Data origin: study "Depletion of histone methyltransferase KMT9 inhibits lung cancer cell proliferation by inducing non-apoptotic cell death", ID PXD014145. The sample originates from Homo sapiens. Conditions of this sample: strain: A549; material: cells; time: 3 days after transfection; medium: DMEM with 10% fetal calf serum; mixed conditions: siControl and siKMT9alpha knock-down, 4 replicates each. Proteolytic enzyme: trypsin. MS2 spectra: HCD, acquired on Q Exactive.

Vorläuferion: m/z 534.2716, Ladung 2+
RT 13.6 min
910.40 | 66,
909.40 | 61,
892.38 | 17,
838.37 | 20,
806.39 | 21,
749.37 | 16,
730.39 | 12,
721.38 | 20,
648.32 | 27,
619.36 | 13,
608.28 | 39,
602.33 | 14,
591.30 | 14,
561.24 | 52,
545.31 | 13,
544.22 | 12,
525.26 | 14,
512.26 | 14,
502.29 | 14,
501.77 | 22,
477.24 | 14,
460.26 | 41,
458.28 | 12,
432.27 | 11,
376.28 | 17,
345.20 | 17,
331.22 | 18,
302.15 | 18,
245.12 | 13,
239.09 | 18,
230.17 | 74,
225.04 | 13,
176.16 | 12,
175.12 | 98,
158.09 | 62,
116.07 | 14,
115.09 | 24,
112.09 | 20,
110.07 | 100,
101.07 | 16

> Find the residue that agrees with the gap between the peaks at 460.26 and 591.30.
The spacing of 131.04 matches methionine (M), whose residue mass is 131.04.

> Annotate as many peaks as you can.
175.12,y1
230.17,intact tag
158.09,y1-NH3
460.26,b2
608.28,y6
648.32,b4
806.39,b6
112.09,immonium R-NH3
721.38,a5
302.15,y3-NH3
331.22,b1
749.37,b5
591.30,b3
477.24,y5
525.26,prec-H2O(2+)
245.12,y2-NH3
432.27,a2

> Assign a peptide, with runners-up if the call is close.
1. (+229.16)-TEMGTGSR (confidence 0.99)

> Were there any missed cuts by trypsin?
Missed cleavages: none.

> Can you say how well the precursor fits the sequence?
Computed m/z 534.2713, giving +0.6 ppm error.